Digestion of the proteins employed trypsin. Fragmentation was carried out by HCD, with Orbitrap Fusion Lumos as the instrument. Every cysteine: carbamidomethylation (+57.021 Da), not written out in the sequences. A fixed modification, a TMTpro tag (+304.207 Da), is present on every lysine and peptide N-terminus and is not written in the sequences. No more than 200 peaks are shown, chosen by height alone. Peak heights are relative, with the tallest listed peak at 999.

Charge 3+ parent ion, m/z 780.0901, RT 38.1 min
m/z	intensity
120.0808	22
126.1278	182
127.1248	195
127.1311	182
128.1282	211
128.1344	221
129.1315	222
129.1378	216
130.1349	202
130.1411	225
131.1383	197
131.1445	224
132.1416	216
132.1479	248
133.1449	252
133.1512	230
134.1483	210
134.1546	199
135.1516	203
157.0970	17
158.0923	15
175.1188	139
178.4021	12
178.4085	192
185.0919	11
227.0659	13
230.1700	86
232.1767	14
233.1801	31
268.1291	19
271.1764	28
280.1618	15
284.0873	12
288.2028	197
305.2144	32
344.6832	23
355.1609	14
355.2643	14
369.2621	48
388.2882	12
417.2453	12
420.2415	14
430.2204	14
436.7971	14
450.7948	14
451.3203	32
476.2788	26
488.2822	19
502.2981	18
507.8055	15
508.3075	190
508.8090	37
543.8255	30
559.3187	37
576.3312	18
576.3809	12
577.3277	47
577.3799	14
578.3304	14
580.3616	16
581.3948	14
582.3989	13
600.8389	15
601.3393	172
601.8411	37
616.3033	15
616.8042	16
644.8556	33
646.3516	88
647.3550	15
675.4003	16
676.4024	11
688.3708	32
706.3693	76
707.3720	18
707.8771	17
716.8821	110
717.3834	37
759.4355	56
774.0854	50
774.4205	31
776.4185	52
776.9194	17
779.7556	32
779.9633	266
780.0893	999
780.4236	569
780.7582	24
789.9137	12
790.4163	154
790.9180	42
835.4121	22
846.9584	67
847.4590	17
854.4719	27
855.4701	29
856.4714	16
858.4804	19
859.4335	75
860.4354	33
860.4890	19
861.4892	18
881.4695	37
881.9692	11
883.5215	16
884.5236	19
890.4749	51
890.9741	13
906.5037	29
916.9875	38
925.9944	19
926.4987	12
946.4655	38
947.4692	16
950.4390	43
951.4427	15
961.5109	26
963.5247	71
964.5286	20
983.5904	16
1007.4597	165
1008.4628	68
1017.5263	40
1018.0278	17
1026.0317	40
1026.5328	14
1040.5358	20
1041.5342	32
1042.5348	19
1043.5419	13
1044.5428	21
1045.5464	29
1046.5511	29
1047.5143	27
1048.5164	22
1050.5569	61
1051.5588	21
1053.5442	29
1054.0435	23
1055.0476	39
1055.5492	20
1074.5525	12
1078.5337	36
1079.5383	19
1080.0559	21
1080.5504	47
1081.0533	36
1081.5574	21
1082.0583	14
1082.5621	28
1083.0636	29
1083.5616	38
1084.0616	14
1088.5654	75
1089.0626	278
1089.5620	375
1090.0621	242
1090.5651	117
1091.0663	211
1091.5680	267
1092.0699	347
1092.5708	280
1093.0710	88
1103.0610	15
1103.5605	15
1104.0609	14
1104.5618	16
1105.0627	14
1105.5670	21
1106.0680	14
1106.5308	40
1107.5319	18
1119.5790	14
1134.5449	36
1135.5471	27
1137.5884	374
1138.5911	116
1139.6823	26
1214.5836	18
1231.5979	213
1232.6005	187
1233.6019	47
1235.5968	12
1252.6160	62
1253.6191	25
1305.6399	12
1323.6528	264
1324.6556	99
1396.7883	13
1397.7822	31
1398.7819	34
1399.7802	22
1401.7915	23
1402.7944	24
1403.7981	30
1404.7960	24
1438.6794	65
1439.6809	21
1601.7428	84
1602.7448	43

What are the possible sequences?
KYDADSSGFISAAELR (firm)

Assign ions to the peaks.
780.0893 precursor(3+); 780.4236 precursor(3+)+i; 1137.5884 y(11); 1323.6528 y(13); 133.1449 tag reporter; 132.1479 tag reporter; 133.1512 tag reporter; 130.1411 tag reporter; 131.1445 tag reporter; 129.1315 tag reporter; 128.1344 tag reporter; 129.1378 tag reporter; 132.1416 tag reporter; 128.1282 tag reporter; 134.1483 tag reporter; 135.1516 tag reporter; 130.1349 tag reporter; 134.1546 tag reporter; 131.1383 tag reporter; 288.2028 y(2); 127.1248 tag reporter; 508.3075 b(3)(2+); 127.1311 tag reporter; 126.1278 tag reporter; 601.3393 b(5)(2+); 790.4163 b(9)(2+); 175.1188 y(1); 1138.5911 y(11)+i; 716.8821 b(8)(2+); 1324.6556 y(13)+i; 646.3516 y(6); 1601.7428 y(15); 963.5247 y(9); 846.9584 b(10)(2+); 1438.6794 y(14); 1252.6160 y(12); 1050.5569 y(10); 759.4355 y(7); 890.4749 b(11)(2+); 774.0854 precursor-H2O(3+); 369.2621 b(1)(2+); 1602.7448 y(15)+i; 790.9180 b(9)(2+)+i; 1017.5263 b(14)-NH3(2+); 1026.0317 b(14)(2+); 916.9875 b(12)-H2O(2+); 881.4695 b(11)-H2O(2+); 559.3187 y(5); 508.8090 b(3)(2+)+i; 601.8411 b(5)(2+)+i; 717.3834 b(8)(2+)+i; 644.8556 b(6)(2+); 305.2144 cleaved tag; 688.3708 b(7)(2+); 774.4205 precursor-H2O(3+)+i; 543.8255 b(4)(2+); 906.5037 y(8); 271.1764 y(2)-NH3; 961.5109 b(13)(2+); 1253.6191 y(12)+i; 780.7582 precursor(3+)+2i; 120.0808 imm(F); 1051.5588 y(10)+i; 1439.6809 y(14)+i; 964.5286 y(9)+i; 925.9944 b(12)(2+); 488.2822 y(4); 847.4590 b(10)(2+)+i; 1018.0278 b(14)-NH3(2+)+i; 158.0923 y(1)-NH3; 280.1618 y(5)(2+); 647.3550 y(6)+i; 1026.5328 b(14)(2+)+i; 450.7948 b(2)(2+); 1119.5790 y(11)-H2O; 890.9741 b(11)(2+)+i; 1235.5968 y(12)-NH3; 417.2453 y(3); 926.4987 b(12)(2+)+i; 1305.6399 y(13)-H2O; 881.9692 b(11)-H2O(2+)+i

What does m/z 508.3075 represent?
Ion: b(3)(2+). m/z: 508.3075. Corresponds to the first 3 residues (KYD), charge 2+.